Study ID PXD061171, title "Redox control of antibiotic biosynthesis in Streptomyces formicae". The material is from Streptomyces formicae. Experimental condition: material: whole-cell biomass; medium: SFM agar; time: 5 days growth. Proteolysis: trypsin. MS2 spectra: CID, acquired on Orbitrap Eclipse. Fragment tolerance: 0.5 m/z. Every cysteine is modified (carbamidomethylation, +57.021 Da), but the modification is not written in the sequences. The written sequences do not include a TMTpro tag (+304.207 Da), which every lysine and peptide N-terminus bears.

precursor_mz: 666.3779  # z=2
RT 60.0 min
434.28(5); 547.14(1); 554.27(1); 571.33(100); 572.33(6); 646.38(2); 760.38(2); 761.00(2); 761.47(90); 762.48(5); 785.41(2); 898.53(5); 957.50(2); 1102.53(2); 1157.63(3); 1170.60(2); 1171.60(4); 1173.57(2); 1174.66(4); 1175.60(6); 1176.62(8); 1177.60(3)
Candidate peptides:
  ELVDPVAER [99%]
Modifications: only the fixed ones; Chemical formula: C52[13C]7H99N13[15N]2O19; Monoisotopic mass: 1330.7417 Da; Precursor error: -0.4 ppm; Intensity explained: 86%; From protein: Collagen alpha 1(I) chain (KY5_5320c, A0A291QFK4); Protein positions: 174-182; Neutral mass: 1330.741 Da
Matched peaks: y5 = 571.33, y8 = 898.53, b1 = 434.28, b3 = 646.38, b4 = 761.47, b6 = 957.50, b8 = 1157.63, y5-NH3 = 554.27, y5 iso1 = 572.33, b4 iso1 = 762.48